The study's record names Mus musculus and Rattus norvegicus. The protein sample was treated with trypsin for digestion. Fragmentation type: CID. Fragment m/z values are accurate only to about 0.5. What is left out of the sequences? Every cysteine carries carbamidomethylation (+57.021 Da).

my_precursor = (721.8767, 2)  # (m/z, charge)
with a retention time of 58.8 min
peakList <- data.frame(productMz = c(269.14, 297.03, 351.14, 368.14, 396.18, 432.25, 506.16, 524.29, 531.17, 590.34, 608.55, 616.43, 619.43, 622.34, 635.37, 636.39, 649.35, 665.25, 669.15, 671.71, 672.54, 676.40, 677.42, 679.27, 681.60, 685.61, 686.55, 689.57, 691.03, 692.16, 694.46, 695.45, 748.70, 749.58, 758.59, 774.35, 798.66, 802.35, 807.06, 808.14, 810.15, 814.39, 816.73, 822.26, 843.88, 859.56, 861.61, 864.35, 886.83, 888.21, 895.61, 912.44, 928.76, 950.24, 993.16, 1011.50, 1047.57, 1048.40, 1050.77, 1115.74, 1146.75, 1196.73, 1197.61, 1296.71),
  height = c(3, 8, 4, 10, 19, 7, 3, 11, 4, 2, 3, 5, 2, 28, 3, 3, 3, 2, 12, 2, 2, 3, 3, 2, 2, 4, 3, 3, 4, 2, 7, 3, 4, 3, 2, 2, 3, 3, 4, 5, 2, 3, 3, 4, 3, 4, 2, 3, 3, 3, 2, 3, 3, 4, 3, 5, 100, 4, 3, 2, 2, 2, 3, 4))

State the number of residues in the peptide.
Number of residues: 12.

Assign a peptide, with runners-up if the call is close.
{"[Formyl]-GNPVPQQYVWVK": "good, 85%", "none of these": "speculative, 15%"}

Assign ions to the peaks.
432.25 is y_3, 531.17 is y_4, 694.46 is y_5, 1047.57 is y_8, 524.29 is y_8++, 1146.75 is y_9, 622.34 is y_10++, 297.03 is b_3, 396.18 is b_4, 912.44 is b_8, 1011.50 is b_9, 1197.61 is b_10, 1296.71 is b_11, 676.40 is y_5-H2O, 269.14 is a_3, 368.14 is a_4, 695.45 is y_5 isotope, 1048.40 is y_8 isotope

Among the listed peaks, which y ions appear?
y3, y4, y5, y8, y9 and y10.

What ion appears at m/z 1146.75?
For m/z 1146.75, the assignment is y_9: the last 9 residues (VPQQYVWVK), charge 1+.

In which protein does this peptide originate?
Cell adhesion molecule 3 (Cadm3, Q99N28, Mus musculus), residues 256 to 267 (shared; other genes: 1).

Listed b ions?
b3, b4, b8, b9, b10 and b11.